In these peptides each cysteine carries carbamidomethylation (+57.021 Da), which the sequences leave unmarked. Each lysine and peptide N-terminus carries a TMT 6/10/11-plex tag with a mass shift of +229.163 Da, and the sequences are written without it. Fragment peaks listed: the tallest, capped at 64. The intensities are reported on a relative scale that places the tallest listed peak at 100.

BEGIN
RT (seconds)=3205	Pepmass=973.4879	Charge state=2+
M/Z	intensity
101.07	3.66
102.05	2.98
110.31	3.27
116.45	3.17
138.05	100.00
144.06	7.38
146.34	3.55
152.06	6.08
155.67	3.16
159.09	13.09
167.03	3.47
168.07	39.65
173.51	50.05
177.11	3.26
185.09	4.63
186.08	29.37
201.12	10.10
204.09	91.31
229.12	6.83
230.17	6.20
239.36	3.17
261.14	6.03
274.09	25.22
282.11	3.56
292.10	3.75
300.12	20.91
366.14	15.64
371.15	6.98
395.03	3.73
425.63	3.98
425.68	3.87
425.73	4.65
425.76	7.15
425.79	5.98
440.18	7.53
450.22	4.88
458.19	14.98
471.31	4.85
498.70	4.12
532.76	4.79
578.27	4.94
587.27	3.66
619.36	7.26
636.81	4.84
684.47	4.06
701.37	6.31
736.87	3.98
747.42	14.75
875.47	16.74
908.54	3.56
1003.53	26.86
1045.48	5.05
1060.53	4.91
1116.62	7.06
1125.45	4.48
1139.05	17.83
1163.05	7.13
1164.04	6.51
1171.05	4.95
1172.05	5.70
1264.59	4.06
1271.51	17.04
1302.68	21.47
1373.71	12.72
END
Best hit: LEFQQQLGEAPSDASP
Assignment confidence: 90%
Close rivals: none
Modifications: only the fixed ones
Backbone bonds with an ion: 7 of 15
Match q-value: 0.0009
From protein: Bublin coiled-coil protein (BBLN, Q9BUW7)
Protein's organism: Homo sapiens
Stretches of unproven order: L1-F3, G8-E9, P11-P16
Interpreted peaks:
ion	m/z
b6	1003.53
b9	1302.68
b5	875.47
y5-H2O	458.19
b4	747.42
b10	1373.71
b3	619.36
b7	1116.62
y4-H2O	371.15
intact tag	230.17
y2-H2O	185.09
immonium Q	101.07
immonium E	102.05

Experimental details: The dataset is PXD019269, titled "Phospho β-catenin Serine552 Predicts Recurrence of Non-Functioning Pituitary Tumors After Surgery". The analysed material came from Homo sapiens. Recorded for this sample: material: pituitary tumour tissue; clinical group: non-functioning pituitary tumour; extract: TiO2 phosphopeptide enrichment; tmt channels: non-invasive/non-recurrent (126), invasive (127, 129), recurrent (130); fraction: bRPLC fraction 3. Digest: trypsin. How were the spectra acquired? On LTQ Orbitrap, using HCD.